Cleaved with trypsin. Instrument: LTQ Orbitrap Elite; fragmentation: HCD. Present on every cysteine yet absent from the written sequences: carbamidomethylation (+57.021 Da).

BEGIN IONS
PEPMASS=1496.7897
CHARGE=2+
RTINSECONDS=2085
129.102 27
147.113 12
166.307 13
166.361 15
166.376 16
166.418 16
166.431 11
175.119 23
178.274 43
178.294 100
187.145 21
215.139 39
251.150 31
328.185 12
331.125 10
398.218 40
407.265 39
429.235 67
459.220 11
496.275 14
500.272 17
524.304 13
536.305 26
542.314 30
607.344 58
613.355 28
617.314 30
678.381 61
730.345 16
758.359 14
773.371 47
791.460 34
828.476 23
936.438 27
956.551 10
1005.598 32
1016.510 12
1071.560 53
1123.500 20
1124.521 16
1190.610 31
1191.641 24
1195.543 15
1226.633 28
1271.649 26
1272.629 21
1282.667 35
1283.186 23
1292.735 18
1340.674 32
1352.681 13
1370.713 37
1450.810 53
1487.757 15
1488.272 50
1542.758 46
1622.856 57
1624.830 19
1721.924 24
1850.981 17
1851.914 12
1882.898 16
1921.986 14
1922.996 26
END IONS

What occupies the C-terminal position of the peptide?
K, that is, lysine.

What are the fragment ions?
{"y1+ +K": 147.11, "y3+ +FL": 407.27, "y4+ +E": 536.31, "y5+ +A": 607.34, "y6+ +A": 678.38, "y7+ +L": 791.46, "y9+ +TL": 1005.60, "y12+ +TSV": 1292.74, "y14+ +GT": 1450.81, "y16+ +GD": 1622.86, "y17+ +V": 1721.92, "y18+ +E": 1850.98, "y19+ +A": 1921.99, "y23++": 1190.61, "y25++ +IA": 1282.67, "b2+ +TL": 215.14, "b4+ +VD": 429.24, "b5+ +I": 542.31, "b6+ +A": 613.36, "b8+ +KS": 828.48, "b9+ +Q": 956.55, "b10+ +D": 1071.56, "b12+ +AE": 1271.65, "b13+ +V": 1370.71, "b15+ +GD": 1542.76, "y1-H2O+": 129.10, "b5-H2O+": 524.30, "b13-H2O+": 1352.68, "b19-NH3++": 936.44, "a2+": 187.15, "precursor-H2O++": 1487.76, "precursor-NH3++": 1488.27, "int(LVD)": 328.19, "int(SQD)": 331.13, "int(KSQD)": 459.22, "y19+ 13C": 1923.00}

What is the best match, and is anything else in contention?
TLVDIAKSQDAEVGDGTTSVTLLAAEFLK 99%

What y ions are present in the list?
y1, y3, y4, y5, y6, y7, y9, y12, y14, y16, y17, y18, y19, y23 and y25.

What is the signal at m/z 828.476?
Assignment for m/z 828.476: b8+, i.e. the first 8 residues (TLVDIAKS), charge 1+.